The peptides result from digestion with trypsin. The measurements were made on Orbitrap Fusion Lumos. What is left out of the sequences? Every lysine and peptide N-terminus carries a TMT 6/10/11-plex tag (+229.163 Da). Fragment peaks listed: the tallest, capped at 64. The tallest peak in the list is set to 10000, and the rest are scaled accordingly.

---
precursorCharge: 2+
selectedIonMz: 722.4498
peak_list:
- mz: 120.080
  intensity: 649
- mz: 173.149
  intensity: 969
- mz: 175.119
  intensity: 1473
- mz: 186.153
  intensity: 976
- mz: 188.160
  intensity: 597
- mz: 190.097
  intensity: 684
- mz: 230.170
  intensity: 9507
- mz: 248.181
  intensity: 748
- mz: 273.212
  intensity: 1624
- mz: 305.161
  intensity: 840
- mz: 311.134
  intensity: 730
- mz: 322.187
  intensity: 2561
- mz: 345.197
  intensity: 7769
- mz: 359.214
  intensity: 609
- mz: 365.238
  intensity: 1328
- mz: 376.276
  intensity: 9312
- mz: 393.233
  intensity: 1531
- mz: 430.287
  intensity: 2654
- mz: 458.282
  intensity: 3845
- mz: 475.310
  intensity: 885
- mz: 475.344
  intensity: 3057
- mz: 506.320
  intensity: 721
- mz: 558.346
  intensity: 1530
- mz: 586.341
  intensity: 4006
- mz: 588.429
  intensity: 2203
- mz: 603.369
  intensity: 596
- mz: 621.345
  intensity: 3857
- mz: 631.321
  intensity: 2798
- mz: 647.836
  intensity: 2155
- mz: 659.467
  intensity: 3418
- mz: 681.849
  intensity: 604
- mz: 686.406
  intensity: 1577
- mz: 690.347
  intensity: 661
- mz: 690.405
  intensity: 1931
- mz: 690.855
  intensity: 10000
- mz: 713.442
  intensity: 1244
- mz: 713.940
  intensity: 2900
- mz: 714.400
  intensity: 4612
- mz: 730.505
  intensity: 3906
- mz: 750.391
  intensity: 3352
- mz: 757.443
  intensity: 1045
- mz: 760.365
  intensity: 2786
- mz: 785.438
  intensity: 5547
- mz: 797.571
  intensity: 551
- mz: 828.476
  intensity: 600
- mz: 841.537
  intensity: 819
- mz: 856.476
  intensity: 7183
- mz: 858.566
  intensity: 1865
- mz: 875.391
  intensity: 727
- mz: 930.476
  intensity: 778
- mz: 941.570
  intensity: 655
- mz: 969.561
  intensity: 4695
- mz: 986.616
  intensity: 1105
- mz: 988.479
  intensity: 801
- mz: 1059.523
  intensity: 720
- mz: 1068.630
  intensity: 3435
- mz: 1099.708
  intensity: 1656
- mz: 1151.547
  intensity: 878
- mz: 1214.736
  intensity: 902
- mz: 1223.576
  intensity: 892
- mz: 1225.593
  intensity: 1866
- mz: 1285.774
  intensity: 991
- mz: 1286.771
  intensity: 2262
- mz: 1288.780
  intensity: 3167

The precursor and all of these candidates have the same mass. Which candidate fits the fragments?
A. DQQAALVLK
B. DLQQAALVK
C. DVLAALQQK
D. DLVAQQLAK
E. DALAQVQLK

Selected: B, DLQQAALVK.

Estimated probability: 99%
Peaks accounted for:
mz,ion
230.170,tag ion
376.276,y1
345.197,b1
856.476,b6
785.438,b5
969.561,b7
714.400,b4
586.341,b3
730.505,y5
458.282,b2
1068.630,b8
659.467,y4
475.344,y2
713.940,p-NH3++
430.287,a2
588.429,y3
858.566,y6
1099.708,y8
686.406,a4
558.346,a3
713.442,p-H2O++
986.616,y7
757.443,a5
841.537,y6-NH3
941.570,a7
828.476,a6